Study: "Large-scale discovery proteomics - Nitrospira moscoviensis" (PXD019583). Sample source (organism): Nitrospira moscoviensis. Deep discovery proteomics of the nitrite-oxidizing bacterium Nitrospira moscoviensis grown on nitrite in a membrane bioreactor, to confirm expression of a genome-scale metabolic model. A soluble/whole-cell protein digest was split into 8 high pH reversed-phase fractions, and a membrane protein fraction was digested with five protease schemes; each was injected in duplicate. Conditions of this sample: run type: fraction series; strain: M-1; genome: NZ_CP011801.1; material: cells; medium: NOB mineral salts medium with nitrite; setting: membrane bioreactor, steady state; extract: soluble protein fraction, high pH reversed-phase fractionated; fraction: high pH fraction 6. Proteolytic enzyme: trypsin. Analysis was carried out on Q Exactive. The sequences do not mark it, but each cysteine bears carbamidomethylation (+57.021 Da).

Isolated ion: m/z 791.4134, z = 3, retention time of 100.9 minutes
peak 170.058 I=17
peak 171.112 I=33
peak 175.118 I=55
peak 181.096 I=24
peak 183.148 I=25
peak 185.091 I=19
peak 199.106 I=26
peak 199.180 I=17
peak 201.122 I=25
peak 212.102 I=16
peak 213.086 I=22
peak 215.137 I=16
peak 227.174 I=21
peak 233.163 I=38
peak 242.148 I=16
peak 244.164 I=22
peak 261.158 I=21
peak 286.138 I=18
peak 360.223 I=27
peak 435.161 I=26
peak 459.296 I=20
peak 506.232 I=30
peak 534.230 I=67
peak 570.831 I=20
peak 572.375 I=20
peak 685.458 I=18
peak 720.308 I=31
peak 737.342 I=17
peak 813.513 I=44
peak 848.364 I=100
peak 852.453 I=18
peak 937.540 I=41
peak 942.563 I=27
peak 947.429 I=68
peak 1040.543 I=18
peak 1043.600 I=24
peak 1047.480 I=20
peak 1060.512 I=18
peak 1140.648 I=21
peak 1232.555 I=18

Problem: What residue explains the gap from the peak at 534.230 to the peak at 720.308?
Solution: That is a gap of 186.078, so it matches tryptophan (W) (residue mass 186.079).

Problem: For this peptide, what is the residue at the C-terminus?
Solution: That is lysine (K).

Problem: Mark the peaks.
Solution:
360.22  y(4)+
459.30  y(5)+
572.38  y(6)+
685.46  y(7)+
813.51  y(9)+
942.56  y(10)+
1043.60  y(11)+
1140.65  y(12)+
570.83  y(12)++
435.16  b(4)+
534.23  b(5)+
720.31  b(6)+
848.36  b(7)+
947.43  b(8)+
1060.51  b(9)+
1232.56  b(11)+
201.12  y(2)-NH3+
213.09  a(2)+
506.23  a(5)+
171.11  internal-IG
181.10  internal-PT-H2O
199.11  internal-PT
199.18  internal-LL-CO
227.17  internal-LL
242.15  internal-GAL
286.14  internal-IGD

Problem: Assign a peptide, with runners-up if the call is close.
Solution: (pyro)-QEHGVWQVIGDPTEGALLVAAAK
Conf.: 99%